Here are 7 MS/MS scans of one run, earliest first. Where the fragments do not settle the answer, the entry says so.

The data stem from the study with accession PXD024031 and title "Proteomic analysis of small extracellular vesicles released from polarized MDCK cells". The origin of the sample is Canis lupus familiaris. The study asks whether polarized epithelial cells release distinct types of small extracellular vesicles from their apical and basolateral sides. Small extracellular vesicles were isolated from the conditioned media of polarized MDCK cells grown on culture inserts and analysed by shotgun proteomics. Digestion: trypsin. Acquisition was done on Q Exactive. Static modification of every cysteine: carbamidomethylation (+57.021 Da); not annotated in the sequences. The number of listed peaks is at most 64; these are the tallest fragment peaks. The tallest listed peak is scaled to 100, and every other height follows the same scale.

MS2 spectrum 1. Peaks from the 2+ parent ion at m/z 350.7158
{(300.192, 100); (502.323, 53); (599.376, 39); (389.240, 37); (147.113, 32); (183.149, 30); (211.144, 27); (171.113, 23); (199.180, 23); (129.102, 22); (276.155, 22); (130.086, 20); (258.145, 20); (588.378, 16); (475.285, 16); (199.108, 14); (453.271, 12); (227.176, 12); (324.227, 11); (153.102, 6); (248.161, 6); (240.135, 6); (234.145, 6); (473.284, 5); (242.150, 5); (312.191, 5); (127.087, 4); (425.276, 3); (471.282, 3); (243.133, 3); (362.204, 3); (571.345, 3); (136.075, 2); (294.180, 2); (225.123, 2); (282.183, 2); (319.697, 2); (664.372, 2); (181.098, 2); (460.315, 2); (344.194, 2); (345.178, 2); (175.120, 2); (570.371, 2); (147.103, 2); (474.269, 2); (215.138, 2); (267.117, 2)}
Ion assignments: -
Best match: none found

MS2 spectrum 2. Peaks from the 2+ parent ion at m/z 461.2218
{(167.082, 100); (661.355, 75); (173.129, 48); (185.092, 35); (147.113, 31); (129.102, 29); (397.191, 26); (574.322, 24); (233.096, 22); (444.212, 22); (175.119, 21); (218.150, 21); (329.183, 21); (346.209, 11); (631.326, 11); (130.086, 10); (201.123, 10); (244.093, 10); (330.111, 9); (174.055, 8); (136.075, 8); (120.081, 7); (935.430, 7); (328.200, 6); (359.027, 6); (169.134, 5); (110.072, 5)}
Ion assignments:
147.113,y(1) +K
218.150,y(2) +A
346.209,y(3) +Q
574.322,y(5) +ID
661.355,y(6) +S
129.102,y(1)-H2O
130.086,y(1)-NH3
201.123,y(2)-NH3
328.200,y(3)-H2O
329.183,y(3)-NH3
444.212,y(4)-NH3
330.111,b(3)-H2O
233.096,a(2)
244.093,internal DQ
Best match: EMSIDQAK
Estimated probability: 0.95

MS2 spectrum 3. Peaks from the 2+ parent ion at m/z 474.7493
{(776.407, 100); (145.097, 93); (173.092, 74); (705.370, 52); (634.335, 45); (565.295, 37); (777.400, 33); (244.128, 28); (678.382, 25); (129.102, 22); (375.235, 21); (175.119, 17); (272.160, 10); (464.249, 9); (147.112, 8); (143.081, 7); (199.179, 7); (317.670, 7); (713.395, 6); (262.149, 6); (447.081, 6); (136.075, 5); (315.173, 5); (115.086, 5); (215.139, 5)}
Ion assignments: -
Best match: no reliable match

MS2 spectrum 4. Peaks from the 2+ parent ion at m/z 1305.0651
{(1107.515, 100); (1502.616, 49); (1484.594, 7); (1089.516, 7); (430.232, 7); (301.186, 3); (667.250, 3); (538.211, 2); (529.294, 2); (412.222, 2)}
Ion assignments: -
Best match: no peptide assigned

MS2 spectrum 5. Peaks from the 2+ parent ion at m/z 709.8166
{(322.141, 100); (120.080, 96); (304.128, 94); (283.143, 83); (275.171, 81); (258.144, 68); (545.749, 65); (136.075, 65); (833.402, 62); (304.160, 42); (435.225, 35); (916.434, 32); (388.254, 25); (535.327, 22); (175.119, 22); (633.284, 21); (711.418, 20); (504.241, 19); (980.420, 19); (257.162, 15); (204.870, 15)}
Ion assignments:
175.119,y(1) +R
304.160,y(2) +E
504.241,y(4) +AE
633.284,y(5) +E
833.402,y(7) +SL
980.420,y(8) +M(+15.99)
916.434,y(8)-CH4SO
545.749,y(9)-H2O 2+
283.143,a(2)
120.080,imm F
136.075,imm Y
Best match: YFQM(+15.99)SLEAEER
Estimated probability: 0.95

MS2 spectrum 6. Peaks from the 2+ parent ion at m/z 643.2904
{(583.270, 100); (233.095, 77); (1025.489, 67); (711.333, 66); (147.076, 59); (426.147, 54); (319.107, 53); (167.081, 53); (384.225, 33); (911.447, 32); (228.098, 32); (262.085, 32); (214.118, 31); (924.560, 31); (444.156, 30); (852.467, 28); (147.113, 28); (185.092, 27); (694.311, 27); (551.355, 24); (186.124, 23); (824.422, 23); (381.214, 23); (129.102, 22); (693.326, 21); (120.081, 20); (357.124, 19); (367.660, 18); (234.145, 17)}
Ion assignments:
147.113,y(1) +K
234.145,y(2) +S
381.214,y(3) +F
583.270,y(5) +SD
711.333,y(6) +Q
824.422,y(7) +L
911.447,y(8) +S
1025.489,y(9) +N
129.102,y(1)-H2O
693.326,y(6)-H2O
694.311,y(6)-NH3
357.124,b(3)-H2O
444.156,b(4)-H2O
233.095,a(2)
120.081,imm F
Best match: EMNSLQSDFSK
Estimated probability: 0.99

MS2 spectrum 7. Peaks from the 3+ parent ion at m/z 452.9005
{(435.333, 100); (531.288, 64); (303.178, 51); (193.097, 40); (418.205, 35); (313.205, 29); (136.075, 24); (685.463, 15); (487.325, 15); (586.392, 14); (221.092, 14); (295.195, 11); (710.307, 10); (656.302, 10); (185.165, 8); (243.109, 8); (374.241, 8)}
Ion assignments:
303.178,y(3) +AGR
418.205,y(4) +D
531.288,y(5) +L
243.109,b(2) +NQ
656.302,b(6)
710.307,b(7)-NH3
Best match: NQDLGQAVLDAGR
Estimated probability: 0.90